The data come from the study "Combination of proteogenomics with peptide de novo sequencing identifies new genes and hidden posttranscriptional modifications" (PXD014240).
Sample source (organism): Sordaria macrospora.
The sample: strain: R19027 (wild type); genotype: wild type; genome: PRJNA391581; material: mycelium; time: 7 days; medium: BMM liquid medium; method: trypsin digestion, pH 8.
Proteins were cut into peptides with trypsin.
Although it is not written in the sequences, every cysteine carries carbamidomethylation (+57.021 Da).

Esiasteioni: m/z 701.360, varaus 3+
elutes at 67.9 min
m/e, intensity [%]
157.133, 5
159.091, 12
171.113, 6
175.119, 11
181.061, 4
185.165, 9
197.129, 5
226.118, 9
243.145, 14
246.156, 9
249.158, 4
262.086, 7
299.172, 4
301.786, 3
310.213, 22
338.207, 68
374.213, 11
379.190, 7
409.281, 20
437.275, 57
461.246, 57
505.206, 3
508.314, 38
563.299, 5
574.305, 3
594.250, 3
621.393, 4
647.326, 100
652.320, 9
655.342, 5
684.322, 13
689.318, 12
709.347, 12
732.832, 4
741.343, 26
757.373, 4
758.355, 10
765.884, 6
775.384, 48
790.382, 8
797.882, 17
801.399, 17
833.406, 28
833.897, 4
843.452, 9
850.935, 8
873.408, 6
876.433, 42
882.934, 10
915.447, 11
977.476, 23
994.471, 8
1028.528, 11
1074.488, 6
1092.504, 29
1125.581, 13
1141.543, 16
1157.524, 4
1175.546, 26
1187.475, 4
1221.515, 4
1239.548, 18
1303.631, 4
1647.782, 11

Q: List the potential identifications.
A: [Gln->pyro-Glu]-QLIVAINKM[Oxidation]DTTQWSQAR (prob. 99%)

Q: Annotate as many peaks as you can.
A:
* 175.119 = y1
* 246.156 = y2
* 374.213 = y3
* 461.246 = y4
* 647.326 = y5
* 775.384 = y6
* 876.433 = y7
* 977.476 = y8
* 1092.504 = y9
* 1239.548 = y10
* 684.322 = y11++
* 741.343 = y12++
* 797.882 = y13++
* 833.406 = y14++
* 882.934 = y15++
* 338.207 = b3
* 437.275 = b4
* 508.314 = b5
* 621.393 = b6
* 1125.581 = b10
* 563.299 = b10++
* 757.373 = y6-H2O
* 758.355 = y6-NH3
* 379.190 = y6-H2O++
* 1074.488 = y9-H2O
* 1175.546 = y10-CH4SO
* 1221.515 = y10-H2O
* 1303.631 = y11-CH4SO
* 652.320 = y11-CH4SO++
* 709.347 = y12-CH4SO++
* 732.832 = y12-NH3++
* 765.884 = y13-CH4SO++
* 1647.782 = y14-H2O
* 801.399 = y14-CH4SO++
* 850.935 = y15-CH4SO++
* 655.342 = b12-H2O++
* 197.129 = a2
* 310.213 = a3
* 409.281 = a4
* 171.113 = internal-VA
* 243.145 = internal-NK
* 299.172 = internal-AIN
* 505.206 = internal-NKM[Oxidation]D
* 159.091 = immonium W